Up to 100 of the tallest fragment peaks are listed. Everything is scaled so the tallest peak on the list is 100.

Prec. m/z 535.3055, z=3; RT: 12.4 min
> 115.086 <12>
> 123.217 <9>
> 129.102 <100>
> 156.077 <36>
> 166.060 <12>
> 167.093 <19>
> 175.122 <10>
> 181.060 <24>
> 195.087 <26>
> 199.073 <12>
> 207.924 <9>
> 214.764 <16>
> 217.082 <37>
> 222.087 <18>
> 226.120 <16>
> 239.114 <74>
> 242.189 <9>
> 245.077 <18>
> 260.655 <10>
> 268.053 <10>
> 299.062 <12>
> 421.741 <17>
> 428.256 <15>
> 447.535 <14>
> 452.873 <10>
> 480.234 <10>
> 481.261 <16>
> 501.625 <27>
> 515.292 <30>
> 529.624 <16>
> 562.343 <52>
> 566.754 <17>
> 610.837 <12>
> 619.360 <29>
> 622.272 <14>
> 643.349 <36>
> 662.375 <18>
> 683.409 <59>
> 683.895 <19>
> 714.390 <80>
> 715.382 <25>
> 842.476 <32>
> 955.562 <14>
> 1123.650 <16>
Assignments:
m/z 175.12: y1
m/z 428.26: y4
m/z 515.29: y5
m/z 643.35: y6
m/z 714.39: y7
m/z 842.48: y8
m/z 421.74: y8^2
m/z 955.56: y9
m/z 1123.65: y11
m/z 562.34: y11^2
m/z 619.36: y12^2
m/z 683.41: y13^2
m/z 501.63: y14^3
m/z 239.11: b2
m/z 481.26: b4
m/z 610.84: y12-17^2
m/z 529.62: precursor-17^3
Candidate sequences:
1. THKNPALKAQSGPVR, probability 99%
Modified residues: none
Elemental formula: C69H118N24O20
Calculated mass: 1602.8954 Da
Share of listed intensity explained: 50%
Taxon: Homo sapiens
Neutral mass: 1602.895 Da
Residues whose order the peaks leave open: P5-A6, G12-V14

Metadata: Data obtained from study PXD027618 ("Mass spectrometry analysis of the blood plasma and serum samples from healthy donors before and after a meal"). Species: Homo sapiens. Experimental condition: material: blood serum; clinical group: healthy; extract: endogenous peptides (below 10 kDa ultrafiltrate, C18 desalted). No digest: the peptides were measured without adding a protease. For these measurements the instrument was Q Exactive HF.